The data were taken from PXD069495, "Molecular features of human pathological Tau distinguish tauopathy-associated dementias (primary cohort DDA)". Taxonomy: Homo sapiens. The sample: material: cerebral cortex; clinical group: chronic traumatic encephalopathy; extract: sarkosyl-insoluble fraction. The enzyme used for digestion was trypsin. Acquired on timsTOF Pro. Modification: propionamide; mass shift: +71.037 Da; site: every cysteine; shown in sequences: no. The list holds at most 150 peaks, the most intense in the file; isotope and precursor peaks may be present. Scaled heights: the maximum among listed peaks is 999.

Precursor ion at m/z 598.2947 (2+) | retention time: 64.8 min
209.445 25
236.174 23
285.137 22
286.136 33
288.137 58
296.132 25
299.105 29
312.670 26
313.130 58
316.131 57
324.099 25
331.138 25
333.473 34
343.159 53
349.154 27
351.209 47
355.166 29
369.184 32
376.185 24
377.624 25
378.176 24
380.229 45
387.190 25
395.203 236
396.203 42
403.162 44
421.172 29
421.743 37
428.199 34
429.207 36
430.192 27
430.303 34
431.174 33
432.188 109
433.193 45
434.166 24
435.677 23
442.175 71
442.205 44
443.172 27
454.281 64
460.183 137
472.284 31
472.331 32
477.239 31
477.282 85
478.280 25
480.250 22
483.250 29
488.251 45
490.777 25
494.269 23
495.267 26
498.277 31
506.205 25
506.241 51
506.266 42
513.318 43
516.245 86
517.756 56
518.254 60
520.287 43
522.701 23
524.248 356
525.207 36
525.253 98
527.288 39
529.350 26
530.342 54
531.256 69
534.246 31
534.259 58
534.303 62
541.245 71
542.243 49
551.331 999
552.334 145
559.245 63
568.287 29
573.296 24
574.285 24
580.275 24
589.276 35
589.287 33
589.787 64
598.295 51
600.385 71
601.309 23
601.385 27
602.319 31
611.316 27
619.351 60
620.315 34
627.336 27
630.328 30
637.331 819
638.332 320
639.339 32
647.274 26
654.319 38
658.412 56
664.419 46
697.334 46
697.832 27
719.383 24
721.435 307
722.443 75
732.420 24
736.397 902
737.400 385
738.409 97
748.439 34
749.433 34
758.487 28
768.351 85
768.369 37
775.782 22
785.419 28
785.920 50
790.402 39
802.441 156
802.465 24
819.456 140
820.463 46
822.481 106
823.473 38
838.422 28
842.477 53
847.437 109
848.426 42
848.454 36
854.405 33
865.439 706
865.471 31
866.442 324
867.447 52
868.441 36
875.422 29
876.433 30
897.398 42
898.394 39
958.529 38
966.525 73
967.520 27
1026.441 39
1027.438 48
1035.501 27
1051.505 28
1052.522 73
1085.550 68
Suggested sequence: GSWEVIEGYR
Assignment confidence: very strong, 99%
Modified residues: none
Elemental formula: C54H78N14O17
Calculated mass: 1194.5669 Da
Backbone bonds with an ion: 6 of 9
Peptide ends: one end was not made by the enzyme
Identified fragments: 395.20 is y3 +GYR, 524.25 is y4 +E, 637.33 is y5 +I, 736.40 is y6 +V, 865.44 is y7 +E, 1051.51 is y8 +W, 331.14 is b3 +GSW, 460.18 is b4 +E, 559.25 is b5 +V, 378.18 is y3-NH3, 506.24 is y4-H2O, 620.32 is y5-NH3, 719.38 is y6-NH3, 847.44 is y7-H2O, 848.43 is y7-NH3, 517.76 is y8-NH3^2+, 313.13 is b3-H2O, 442.18 is b4-H2O, 541.25 is b5-H2O, 654.32 is b6-H2O, 432.19 is a4, 531.26 is a5, 589.29 is prec-H2O^2+, 589.79 is prec-NH3^2+, 316.13 is int WE, 403.16 is int SWE, 396.20 is y3 iso1, 433.19 is a4 iso1, 518.25 is y8-NH3^2+ iso1, 525.25 is y4 iso1, 542.24 is b5-H2O iso1, 638.33 is y5 iso1, 639.34 is y5 iso2, 737.40 is y6 iso1, 738.41 is y6 iso2, 866.44 is y7 iso1, 867.45 is y7 iso2